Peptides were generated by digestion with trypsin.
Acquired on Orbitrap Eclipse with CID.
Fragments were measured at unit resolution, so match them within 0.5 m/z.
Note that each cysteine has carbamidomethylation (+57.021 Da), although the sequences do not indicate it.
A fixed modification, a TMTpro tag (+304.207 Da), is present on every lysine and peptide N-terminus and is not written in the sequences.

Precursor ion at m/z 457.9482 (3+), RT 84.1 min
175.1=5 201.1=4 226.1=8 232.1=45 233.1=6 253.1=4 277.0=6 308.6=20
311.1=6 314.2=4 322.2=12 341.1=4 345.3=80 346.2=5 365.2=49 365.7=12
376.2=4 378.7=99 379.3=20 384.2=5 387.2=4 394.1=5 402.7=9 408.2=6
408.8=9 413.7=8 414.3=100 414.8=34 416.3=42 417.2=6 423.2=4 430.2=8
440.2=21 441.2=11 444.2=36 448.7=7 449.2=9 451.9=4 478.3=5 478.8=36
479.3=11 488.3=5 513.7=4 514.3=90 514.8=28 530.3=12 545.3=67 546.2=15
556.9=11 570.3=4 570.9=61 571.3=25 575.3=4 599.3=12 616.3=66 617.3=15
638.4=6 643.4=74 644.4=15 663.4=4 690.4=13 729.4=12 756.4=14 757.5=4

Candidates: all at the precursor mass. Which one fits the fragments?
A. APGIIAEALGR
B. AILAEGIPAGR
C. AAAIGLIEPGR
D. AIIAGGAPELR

The answer is APGIIAEALGR, option A. Matched ions (b and y): 13 for A, 6 for B, 4 for C and 4 for D.

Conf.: 0.99
Annotated peaks: 175.1 -> y1, 232.1 -> y2, 308.6 -> y6 2+, 322.2 -> b4 2+, 345.3 -> y3, 365.2 -> y7 2+, 376.2 -> b1, 378.7 -> b5 2+, 414.3 -> b6 2+, 416.3 -> y4, 417.2 -> y4 isotope, 478.8 -> b7 2+, 514.3 -> b8 2+, 530.3 -> b3, 545.3 -> y5, 546.2 -> y5 isotope, 570.9 -> b9 2+, 599.3 -> b10 2+ or y6-NH3, 616.3 -> y6, 617.3 -> y6 isotope, 643.4 -> b4, 644.4 -> b4 isotope, 729.4 -> y7, 756.4 -> b5, 757.5 -> b5 isotope